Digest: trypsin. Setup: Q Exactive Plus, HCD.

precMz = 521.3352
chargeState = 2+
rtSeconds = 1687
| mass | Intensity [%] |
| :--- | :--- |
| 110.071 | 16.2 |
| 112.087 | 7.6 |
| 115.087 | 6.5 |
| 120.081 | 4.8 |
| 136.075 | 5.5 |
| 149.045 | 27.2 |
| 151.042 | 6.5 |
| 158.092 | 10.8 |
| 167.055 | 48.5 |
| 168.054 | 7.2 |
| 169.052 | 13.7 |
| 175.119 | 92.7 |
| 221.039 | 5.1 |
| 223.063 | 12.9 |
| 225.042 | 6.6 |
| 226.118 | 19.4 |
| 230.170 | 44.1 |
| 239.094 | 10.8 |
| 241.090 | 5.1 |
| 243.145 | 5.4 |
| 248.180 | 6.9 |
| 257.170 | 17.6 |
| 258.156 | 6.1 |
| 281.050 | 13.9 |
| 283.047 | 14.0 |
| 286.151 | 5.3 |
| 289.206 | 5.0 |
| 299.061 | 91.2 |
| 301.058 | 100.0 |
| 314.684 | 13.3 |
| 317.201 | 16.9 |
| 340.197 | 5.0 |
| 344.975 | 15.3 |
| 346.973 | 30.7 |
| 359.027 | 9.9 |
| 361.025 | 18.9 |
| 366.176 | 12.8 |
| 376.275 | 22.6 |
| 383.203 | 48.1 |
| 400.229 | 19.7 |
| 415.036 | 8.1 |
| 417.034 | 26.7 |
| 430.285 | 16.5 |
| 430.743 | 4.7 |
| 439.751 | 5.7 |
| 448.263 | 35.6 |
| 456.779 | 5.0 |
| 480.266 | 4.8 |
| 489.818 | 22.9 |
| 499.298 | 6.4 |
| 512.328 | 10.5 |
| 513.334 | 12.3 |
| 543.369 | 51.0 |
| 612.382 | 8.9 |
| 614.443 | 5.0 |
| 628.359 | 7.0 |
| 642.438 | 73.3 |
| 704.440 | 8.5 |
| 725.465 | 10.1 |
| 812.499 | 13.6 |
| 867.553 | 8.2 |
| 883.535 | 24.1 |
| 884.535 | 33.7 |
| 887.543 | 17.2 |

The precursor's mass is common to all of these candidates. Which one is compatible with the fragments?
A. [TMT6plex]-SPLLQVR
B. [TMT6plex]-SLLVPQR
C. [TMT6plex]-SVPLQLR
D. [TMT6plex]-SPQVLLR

B: [TMT6plex]-SLLVPQR. Matched b and y ions per candidate: 4 for A, 10 for B, 5 for C and 4 for D.

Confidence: almost certain, 98%
Matched peaks:
- y1, 175.12
- b4, 642.44
- b3, 543.37
- y3-NH3, 383.20
- cleaved tag, 230.17
- y3, 400.23
- b1, 317.20
- b2, 430.29
- y1-NH3, 158.09
- precursor-H2O 2+, 512.33
- y6, 725.47
- y5, 612.38
- b6, 867.55
- imm. R-NH3, 112.09
- y4, 499.30
- y2-NH3, 286.15
- a4, 614.44
- a1, 289.21